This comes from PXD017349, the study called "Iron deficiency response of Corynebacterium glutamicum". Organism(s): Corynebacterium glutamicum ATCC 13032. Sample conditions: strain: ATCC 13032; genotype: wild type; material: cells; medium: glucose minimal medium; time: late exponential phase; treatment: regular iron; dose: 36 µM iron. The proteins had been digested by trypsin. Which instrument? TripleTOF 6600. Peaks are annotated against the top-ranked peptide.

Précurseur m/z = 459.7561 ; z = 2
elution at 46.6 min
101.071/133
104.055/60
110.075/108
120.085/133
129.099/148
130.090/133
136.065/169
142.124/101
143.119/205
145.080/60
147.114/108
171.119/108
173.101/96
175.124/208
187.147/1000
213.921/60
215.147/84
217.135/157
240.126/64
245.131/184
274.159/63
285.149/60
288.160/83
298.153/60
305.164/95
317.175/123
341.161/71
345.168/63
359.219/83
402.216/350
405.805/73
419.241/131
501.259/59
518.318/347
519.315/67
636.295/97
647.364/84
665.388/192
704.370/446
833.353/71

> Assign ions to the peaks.
* 187.147 = a2
* 704.370 = y6
* 402.216 = y3-NH3
* 518.318 = y4
* 419.241 = y3
* 305.164 = y2-NH3
* 647.364 = y5

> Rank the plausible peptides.
TLGEVPFR (near certain, 98%)

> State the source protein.
AMP nucleosidase (amn, Q8NU52), residues 465 to 472.